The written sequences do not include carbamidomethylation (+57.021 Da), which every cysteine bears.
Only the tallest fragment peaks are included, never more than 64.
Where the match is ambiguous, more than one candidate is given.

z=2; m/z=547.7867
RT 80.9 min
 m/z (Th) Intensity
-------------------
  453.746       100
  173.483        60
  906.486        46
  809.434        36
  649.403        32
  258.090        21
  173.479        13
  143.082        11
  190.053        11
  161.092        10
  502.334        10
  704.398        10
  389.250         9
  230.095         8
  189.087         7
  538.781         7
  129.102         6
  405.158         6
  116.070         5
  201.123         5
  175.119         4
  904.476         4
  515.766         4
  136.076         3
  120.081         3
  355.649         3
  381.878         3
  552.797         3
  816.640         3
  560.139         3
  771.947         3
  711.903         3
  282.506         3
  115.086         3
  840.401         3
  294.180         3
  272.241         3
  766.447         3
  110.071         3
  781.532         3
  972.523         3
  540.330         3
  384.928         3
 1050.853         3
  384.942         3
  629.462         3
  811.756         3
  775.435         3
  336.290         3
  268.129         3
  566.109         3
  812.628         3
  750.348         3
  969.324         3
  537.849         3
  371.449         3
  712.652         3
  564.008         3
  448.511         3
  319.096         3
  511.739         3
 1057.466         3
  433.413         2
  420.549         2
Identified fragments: [(453.746, "y7++"), (906.486, "y7"), (809.434, "y6"), (649.403, "y5"), (258.090, "int PC"), (161.092, "a2"), (502.334, "y4"), (389.250, "y3"), (230.095, "int PC-CO"), (189.087, "b2"), (538.781, "parent-H2O++"), (405.158, "int PCF"), (175.119, "y1"), (120.081, "imm F"), (268.129, "b3-H2O")]
Putative IDs: {"STPCFITLR": "99%"}
Mods: only the fixed ones
Calculated monoisotopic mass: 1093.5590 Da
Precursor mass error: -0.2 ppm
Cleavages seen: 6 of 8
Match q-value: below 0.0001
Precursor neutral mass: 1093.559 Da
Order taken from the database: S1-T2, T7-L8

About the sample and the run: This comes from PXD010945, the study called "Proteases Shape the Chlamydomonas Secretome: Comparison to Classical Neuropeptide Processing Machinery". This one is from Chlamydomonas reinhardtii. Sample conditions: material: soluble secretome of mating gametes; extract: SDS-PAGE gel slice, tryptic digest. The digestion used trypsin. Acquisition: HCD on Orbitrap Fusion.